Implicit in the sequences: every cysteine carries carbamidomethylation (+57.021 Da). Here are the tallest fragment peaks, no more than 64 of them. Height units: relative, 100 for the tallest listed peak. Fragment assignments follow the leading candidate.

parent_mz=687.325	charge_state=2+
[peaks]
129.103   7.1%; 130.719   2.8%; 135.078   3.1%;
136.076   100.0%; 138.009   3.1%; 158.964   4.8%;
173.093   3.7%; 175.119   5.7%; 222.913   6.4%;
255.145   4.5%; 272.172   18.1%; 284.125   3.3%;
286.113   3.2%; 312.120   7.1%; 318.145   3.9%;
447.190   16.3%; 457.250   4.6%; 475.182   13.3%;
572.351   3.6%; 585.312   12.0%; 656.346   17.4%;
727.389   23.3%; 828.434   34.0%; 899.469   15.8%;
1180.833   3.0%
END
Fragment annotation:
mz,ion
136.076,immonium Y
173.093,internal AT
175.119,y1
255.145,y2-NH3
272.172,y2
284.125,a3
312.120,b3
447.190,a4
457.250,y4
475.182,b4
585.312,y5
656.346,y6
727.389,y7
828.434,y8
899.469,y9
Likeliest peptide: (-17.03)-QEAYATAAQNAPR
ID confidence: very strong, 99%
Competing matches: none in contention
Mods: cyclisation to pyroglutamate on the N-terminus | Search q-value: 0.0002 | Measured neutral mass: 1372.635 Da | Order not shown by the fragments: Q1-A3, N10-A11

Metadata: Sample: Verticillium dahliae JR2. Mycelium grown 5 days in potato dextrose medium; protein extraction, GFP-Trap agarose pull-down, chloroform-methanol extraction, trypsin digest with RapiGest, StageTip cleanup; nanoLC-MS/MS on Q Exactive HF (HCD), MaxQuant/Perseus label-free analysis. Sample details: strain: JR2; material: mycelium; medium: potato dextrose medium; time: 5 days growth; extract: GFP-Trap pull-down eluate. Digestion of the proteins employed trypsin. Mass spectrometer used: Q Exactive HF. Processing: isotope clusters collapsed and converted to charge 1; other peaks left as measured.